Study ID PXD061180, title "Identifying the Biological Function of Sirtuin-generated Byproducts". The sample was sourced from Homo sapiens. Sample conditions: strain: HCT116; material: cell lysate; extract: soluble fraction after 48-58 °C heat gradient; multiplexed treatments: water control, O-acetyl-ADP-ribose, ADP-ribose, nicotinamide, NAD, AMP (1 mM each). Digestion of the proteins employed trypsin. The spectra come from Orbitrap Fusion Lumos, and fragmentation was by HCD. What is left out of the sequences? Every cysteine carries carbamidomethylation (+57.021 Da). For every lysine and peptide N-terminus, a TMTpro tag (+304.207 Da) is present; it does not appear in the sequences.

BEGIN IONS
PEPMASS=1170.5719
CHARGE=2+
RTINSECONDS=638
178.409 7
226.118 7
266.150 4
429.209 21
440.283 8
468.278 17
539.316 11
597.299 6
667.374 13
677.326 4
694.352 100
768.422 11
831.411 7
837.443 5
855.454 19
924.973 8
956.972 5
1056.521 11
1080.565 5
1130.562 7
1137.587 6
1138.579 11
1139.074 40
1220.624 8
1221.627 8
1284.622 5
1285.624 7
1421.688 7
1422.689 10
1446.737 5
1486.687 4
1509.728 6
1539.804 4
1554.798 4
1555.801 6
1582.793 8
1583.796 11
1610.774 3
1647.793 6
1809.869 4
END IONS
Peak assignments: 429.209 y4+ | 597.299 y6+ +PA | 694.352 y7+ +P | 831.411 y8+ +H | 1056.521 y10+ +PQ | 468.278 b1+ +Y | 539.316 b2+ +A | 667.374 b3+ +Q | 768.422 b4+ +T | 855.454 b5+ +S | 1080.565 b7+ +PQ | 1137.587 b8+ +G | 1284.622 b9+ +M(ox) | 1509.728 b11+ +PQ | 677.326 y7-NH3+ | 1421.688 y14-CH4SO+ | 837.443 b5-H2O+ | 1220.624 b9-CH4SO+ | 1582.793 b12-CH4SO+ | 440.283 a1+ | 1138.579 prec-CH4SO++ | 226.118 PQ internal | 266.150 PPA internal | 1221.627 b9-CH4SO+ M+1 | 1285.624 b9+ M+1 | 1422.689 y14-CH4SO+ M+1 | 1583.796 b12-CH4SO+ M+1
Call: YAQTSPQGM(ox)PQHPPAPQGQ
Estimated confidence: almost certain, 99%
Mods: oxidation on M9 | Molecular formula: C95[13C]7H155N27[15N]2O32S | Calculated monoisotopic mass: 2339.1289 Da | Precursor error: +0.1 ppm | Share of listed intensity explained: 77% | From protein: Far upstream element-binding protein 1 (FUBP1, Q96AE4) | Organism: Homo sapiens | Specificity: one end was not made by the enzyme